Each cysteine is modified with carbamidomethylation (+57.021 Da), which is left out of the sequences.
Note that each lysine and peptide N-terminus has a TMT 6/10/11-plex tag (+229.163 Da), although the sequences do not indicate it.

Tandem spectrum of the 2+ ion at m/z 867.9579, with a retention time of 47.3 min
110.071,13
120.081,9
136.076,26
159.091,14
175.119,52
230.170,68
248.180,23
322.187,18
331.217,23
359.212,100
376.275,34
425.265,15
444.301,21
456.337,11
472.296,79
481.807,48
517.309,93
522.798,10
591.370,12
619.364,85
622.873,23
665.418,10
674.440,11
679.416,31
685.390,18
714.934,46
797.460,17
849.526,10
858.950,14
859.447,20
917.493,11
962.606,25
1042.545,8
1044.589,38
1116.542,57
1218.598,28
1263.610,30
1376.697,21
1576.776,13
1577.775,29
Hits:
#1 EIFPSNWDLSAAR	99%
Modified residues: only the fixed ones
Elemental formula: C76[13C]4H120N19[15N]O23
Monoisotopic mass: 1733.8940 Da
Precursor mass error: +4.2 ppm
Share of listed intensity explained: 61%
Cleavages seen: 6 of 12
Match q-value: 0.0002
Neutral mass: 1733.901 Da
Order not fixed by the main ion series: P4-N6, W7-D8, L9-A12
Peak identities:
120.081: Imm-F
159.091: Imm-W
175.119: y1
230.170: cleaved tag
331.217: a1
359.212: b1
444.301: a2
472.296: b2
517.309: y5
591.370: a3
619.364: b3
858.950: prec-H2O++
859.447: prec-NH3++
917.493: b6
1116.542: y10
1218.598: b8
1263.610: y11
1376.697: y12

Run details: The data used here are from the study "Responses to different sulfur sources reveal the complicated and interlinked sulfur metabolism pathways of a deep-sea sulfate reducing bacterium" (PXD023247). The biological material was derived from Oceanidesulfovibrio marinus. Sample conditions: run type: fraction series; strain: CS1; material: cells. The digestion used trypsin. Mass spectrometer Q Exactive Plus, fragmentation HCD.